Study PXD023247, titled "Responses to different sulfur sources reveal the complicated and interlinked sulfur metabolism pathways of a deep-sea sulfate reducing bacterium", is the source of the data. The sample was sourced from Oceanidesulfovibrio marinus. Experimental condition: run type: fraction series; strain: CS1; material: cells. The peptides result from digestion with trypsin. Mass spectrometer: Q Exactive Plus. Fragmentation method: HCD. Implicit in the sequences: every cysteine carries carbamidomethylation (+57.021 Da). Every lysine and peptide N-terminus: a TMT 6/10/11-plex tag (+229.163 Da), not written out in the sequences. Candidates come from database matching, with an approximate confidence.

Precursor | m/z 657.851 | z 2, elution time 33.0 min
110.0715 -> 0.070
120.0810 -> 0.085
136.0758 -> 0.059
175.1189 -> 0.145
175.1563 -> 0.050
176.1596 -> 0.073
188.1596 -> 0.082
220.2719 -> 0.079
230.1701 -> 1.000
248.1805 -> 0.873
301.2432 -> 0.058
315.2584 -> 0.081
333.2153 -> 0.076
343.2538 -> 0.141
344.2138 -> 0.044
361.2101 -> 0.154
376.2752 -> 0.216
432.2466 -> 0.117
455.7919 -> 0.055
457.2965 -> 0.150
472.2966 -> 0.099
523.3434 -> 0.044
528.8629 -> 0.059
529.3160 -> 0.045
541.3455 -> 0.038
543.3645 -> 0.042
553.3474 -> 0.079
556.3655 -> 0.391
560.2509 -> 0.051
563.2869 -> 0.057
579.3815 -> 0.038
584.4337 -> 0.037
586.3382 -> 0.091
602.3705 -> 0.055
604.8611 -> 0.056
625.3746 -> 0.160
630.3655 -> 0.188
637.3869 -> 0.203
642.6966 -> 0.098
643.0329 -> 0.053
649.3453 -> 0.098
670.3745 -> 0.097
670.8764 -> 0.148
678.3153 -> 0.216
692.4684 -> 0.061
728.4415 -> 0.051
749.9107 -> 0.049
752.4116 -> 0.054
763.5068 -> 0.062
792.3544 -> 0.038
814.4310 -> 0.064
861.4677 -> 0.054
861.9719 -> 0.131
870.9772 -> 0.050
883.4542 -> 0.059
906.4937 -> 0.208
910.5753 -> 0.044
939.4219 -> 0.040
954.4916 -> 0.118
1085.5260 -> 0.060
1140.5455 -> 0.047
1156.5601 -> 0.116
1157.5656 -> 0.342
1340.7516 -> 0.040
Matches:
1. MAMDNFK	99%
Formula: C52[13C]8H97N11[15N]2O15S2; Intensity explained: 32%; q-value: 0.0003; From protein: Lipoprotein (DQK91_13625, A0A6P1ZEJ6); Position in protein: 202-208; Precursor neutral mass: 1313.687 Da
Peak identities: imm. F (120.0810) | cleaved tag (230.1701) | a_1 (333.2153) | b_1 (361.2101) | y_1 (376.2752) | b_2 (432.2466) | y_2 (523.3434) | b_3 (563.2869) | y_3 (637.3869) | b_4 (678.3153) | y_4 (752.4116) | b_5 (792.3544) | y_5 (883.4542) | b_6 (939.4219) | y_6 (954.4916)